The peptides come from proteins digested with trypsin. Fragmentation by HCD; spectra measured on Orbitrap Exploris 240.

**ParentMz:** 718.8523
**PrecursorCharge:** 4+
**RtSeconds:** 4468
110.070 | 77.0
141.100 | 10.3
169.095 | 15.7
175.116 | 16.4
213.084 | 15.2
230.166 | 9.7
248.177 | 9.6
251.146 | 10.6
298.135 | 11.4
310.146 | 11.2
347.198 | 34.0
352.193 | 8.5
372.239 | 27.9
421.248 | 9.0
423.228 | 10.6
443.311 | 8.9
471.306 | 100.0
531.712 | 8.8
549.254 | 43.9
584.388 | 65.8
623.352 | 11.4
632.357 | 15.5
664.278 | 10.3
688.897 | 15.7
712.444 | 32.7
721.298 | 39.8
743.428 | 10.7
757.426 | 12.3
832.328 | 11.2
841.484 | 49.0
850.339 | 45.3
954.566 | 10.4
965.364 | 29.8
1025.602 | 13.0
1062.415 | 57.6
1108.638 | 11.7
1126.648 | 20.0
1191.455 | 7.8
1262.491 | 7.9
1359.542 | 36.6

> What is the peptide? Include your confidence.
[TMT6plex]-AAVLQELATHLHPAEPDEGDSDATR
Conf.: confident, 99%
Also possible: none in contention

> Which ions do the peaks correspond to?
175.116 [y1], 347.198 [y3], 549.254 [y5], 664.278 [y6], 721.298 [y7], 850.339 [y8], 965.364 [y9], 1062.415 [y10], 531.712 [y10^2], 1191.455 [y11], 1262.491 [y12], 1359.542 [y13], 372.239 [b2], 471.306 [b3], 584.388 [b4], 712.444 [b5], 841.484 [b6], 954.566 [b7], 1025.602 [b8], 1126.648 [b9], 632.357 [b10^2], 688.897 [b11^2], 757.426 [b12^2], 832.328 [y8-H2O], 1108.638 [b9-H2O], 623.352 [b10-H2O^2], 443.311 [a3], 141.100 [internal PA-CO], 169.095 [internal PA], 213.084 [internal PD], 251.146 [internal HL], 298.135 [internal PAE], 310.146 [internal ATH], 352.193 [internal THL], 423.228 [internal LATH], 110.070 [immonium H], 230.166 [tag ion]

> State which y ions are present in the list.
y1, y3, y5, y6, y7, y8, y9, y10, y11, y12 and y13.